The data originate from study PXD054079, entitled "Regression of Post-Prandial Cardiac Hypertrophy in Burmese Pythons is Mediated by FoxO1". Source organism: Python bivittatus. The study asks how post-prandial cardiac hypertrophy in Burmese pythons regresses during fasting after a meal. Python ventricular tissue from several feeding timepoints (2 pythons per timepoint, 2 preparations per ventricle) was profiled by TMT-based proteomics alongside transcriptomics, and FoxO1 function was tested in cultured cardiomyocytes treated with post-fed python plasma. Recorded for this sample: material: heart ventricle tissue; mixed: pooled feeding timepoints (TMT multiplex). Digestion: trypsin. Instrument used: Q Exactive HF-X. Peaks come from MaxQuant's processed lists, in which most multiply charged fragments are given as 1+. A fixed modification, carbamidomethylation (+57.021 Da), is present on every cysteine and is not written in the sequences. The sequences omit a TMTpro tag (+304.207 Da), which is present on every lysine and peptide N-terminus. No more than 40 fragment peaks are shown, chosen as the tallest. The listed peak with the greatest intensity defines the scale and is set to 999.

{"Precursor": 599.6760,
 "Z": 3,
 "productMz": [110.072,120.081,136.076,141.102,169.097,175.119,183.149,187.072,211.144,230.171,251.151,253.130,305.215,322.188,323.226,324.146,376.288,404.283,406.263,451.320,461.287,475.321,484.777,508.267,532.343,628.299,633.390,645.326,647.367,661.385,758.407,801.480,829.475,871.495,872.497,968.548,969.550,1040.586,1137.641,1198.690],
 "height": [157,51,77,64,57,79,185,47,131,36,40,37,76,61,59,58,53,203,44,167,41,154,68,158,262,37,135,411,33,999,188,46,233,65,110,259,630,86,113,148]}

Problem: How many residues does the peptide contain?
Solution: It has 13 residues.

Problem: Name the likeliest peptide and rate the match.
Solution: VAGEPAPIIHWFR (prob. 0.99)

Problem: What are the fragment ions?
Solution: [(110.072, "imm H"), (120.081, "imm F"), (141.102, "internal-PA-CO"), (169.097, "internal-PA"), (175.119, "y1+"), (183.149, "internal-PI-CO"), (187.072, "internal-GE"), (211.144, "internal-PI"), (251.151, "internal-IH"), (305.215, "whole tag"), (322.188, "y2+"), (324.146, "internal-HW"), (376.288, "a1+"), (404.283, "b1+"), (461.287, "internal-PIIH"), (475.321, "b2+"), (484.777, "y7++"), (508.267, "y3+"), (532.343, "b3+"), (628.299, "y4-NH3+"), (633.390, "a4+"), (645.326, "y4+"), (647.367, "internal-PIIHW"), (661.385, "b4+"), (758.407, "y5+"), (801.480, "a6+"), (829.475, "b6+"), (871.495, "y6+"), (968.548, "y7+")]